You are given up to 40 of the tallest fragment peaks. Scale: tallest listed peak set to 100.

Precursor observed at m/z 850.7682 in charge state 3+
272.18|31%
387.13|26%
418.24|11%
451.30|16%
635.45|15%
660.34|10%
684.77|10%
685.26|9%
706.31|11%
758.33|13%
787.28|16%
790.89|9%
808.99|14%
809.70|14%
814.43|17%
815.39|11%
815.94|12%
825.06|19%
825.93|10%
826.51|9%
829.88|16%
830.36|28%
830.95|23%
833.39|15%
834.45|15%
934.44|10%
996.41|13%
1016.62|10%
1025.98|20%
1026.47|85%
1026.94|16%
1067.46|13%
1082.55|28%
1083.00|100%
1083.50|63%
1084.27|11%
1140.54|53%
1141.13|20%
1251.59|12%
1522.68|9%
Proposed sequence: (+304.21)-LAGIVQEGC(+57.02)AQGEFTNALDPR
Match probability: 90%
Formula: C103[13C]7H177N29[15N]2O36S | Precursor mass error: -1.6 ppm | Matched intensity: 42% | Bond coverage: 7 of 20 | From protein: Transcriptional regulator, TetR family (KY5_0851, A0A291Q2B6) | Taxon: Streptomyces formicae | Neutral mass: 2549.283 Da
Assignments:
272.18 → y2
387.13 → y3
685.26 → y6
1067.46 → y20(2+)
418.24 → b1
758.33 → b5
809.70 → b13(2+)
1026.47 → b17(2+)
1083.00 → b18(2+)
1140.54 → b19(2+)

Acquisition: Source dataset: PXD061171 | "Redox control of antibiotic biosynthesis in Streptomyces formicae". The sample is from Streptomyces formicae. Sample conditions: material: whole-cell biomass; medium: SFM agar; time: 5 days growth. Enzyme used for proteolysis: trypsin. Acquisition details: instrument Orbitrap Eclipse, fragmentation CID. Expect fragment mass errors of up to 0.5 m/z.